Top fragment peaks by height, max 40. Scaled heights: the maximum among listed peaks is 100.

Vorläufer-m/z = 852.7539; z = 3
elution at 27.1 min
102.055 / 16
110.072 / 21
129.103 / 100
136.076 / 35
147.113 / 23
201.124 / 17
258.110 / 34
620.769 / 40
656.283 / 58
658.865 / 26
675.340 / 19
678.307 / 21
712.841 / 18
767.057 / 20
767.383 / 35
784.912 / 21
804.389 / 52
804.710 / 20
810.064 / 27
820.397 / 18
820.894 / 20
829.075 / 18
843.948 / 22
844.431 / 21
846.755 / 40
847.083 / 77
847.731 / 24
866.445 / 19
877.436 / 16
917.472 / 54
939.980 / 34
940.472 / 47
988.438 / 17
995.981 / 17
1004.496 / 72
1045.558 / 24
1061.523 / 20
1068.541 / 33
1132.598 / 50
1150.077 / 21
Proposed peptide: AGEYKEFYHDAISKIEERENK
Assignment confidence: 99%
Alternative assignments: nothing close
Modifications: none
Elemental formula: C113H170N30O38
Precursor mass error: +4.2 ppm
Share of listed intensity explained: 84%
Bonds covered: 16 of 20
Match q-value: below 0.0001
Assigned peaks: 129.103: y1-H2O, 847.083: precursor-NH3 3+, 1004.496: y16 2+, 656.283: b11 2+, 917.472: y7, 804.389: y6, 1132.598: y9, 620.769: b10 2+, 846.755: precursor-H2O 3+, 136.076: imm(Y), 939.980: y15 2+, 258.110: b3, 1068.541: y17 2+, 810.064: y19 3+, 658.865: y11 2+, 1045.558: y8, 147.113: y1, 110.072: imm(H), 784.912: y13 2+, 1150.077: y18 2+, 678.307: b6, 820.894: b14 2+ 13C, 767.057: y18 3+, 866.445: y14 2+, 675.340: y5, 829.075: y20 3+, 820.397: b14 2+, 712.841: b12 2+, 995.981: y16-NH3 2+, 201.124: internal IS, 988.438: b8, 102.055: imm(E)

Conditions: Species in the dataset: Nitratidesulfovibrio vulgaris str. Hildenborough and Methanococcus maripaludis S2. Conditions of this sample: treatment: monoculture; material: whole cells; medium: CCMA medium, anaerobic, 37 °C; time: stationary phase. Digest: trypsin. The mass spectrometer used was Orbitrap Exploris 480, with HCD as the fragmentation method.